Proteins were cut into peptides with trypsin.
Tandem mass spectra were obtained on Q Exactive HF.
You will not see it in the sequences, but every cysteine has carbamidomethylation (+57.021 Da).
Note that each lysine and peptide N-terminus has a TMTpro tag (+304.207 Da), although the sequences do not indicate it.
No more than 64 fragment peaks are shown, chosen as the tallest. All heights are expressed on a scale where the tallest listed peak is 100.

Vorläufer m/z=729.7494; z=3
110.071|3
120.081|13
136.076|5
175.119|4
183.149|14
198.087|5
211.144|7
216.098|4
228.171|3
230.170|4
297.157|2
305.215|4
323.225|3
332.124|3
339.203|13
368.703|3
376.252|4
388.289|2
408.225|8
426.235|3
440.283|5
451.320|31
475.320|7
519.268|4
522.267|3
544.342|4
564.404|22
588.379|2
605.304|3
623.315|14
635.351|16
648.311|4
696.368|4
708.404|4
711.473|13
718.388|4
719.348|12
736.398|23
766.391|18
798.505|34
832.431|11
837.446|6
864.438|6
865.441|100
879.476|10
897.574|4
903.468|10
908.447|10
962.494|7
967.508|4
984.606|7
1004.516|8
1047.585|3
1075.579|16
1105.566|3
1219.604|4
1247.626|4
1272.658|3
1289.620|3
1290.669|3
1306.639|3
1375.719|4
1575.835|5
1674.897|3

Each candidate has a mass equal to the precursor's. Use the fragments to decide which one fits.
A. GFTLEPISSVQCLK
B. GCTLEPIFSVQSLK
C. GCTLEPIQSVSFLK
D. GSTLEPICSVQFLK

Candidate C. The number of matched b and y ions is 2 for A, 8 for B, 13 for C and 3 for D.

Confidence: 99%
Fragment assignments:
| m/z | ion |
|---|---|
| 120.081 | immonium F |
| 183.149 | internal-PI-28 |
| 198.087 | internal-QS-18 |
| 211.144 | internal-PI |
| 216.098 | internal-QS |
| 305.215 | tag ion |
| 339.203 | internal-PIQ |
| 426.235 | internal-PIQS |
| 440.283 | y5-18^2 |
| 451.320 | y1 |
| 522.267 | b2 |
| 564.404 | y2 |
| 605.304 | b3-18 |
| 623.315 | b3 |
| 708.404 | a4 |
| 711.473 | y3 |
| 718.388 | b4-18 |
| 736.398 | b4 |
| 798.505 | y4 |
| 837.446 | a5 |
| 865.441 | b5 |
| 897.574 | y5 |
| 962.494 | b6 |
| 984.606 | y6 |
| 1047.585 | a7 |
| 1075.579 | b7 |
| 1272.658 | b9-18 |
| 1290.669 | b9 |